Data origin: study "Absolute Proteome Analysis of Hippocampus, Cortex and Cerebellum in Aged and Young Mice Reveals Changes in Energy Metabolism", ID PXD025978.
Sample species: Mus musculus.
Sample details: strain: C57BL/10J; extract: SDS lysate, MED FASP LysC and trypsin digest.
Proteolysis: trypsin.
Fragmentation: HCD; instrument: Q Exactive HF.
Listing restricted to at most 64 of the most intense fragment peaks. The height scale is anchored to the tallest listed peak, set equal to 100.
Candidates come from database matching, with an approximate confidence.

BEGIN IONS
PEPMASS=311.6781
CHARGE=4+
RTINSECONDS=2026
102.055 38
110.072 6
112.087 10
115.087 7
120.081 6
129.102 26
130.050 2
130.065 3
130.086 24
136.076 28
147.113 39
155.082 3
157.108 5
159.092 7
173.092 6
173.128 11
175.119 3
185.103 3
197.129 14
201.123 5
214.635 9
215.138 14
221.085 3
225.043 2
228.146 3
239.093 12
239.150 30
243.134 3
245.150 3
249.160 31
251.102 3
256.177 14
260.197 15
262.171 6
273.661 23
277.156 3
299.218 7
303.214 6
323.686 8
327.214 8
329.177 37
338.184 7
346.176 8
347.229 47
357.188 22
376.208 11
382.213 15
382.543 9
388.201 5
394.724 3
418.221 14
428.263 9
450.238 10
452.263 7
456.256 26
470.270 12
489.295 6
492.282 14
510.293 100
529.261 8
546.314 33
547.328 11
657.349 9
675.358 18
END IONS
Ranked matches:
1. VRAELEGWRK	99%
Mods: none; Chemical formula: C55H90N18O15; Mass error: -0.0 ppm; Share of listed intensity explained: 50%; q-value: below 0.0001; Protein's organism: Mus musculus; Measured neutral mass: 1242.683 Da; Residues the ladder does not order: none
Ion assignments:
y(1)	147.11
imm E	102.06
y(5)-H2O^2	329.18
y(4)	546.31
b(2)-NH3	239.15
b(4)	456.26
y(1)-H2O	129.10
y(1)-NH3	130.09
y(4)^2	273.66
RAE internal	357.19
y(5)	675.36
y(9)^3	382.21
b(2)	256.18
RAEL internal	470.27
imm R-NH3	112.09
y(7)-H2O^2	450.24
y(5)-H2O	657.35
a(4)	428.26
b(3)	327.21
y(5)^2	338.18
imm W	159.09
a(3)	299.22
y(2)	303.21
y(3)	489.30
y(6)^2	394.72
y(3)^2	245.15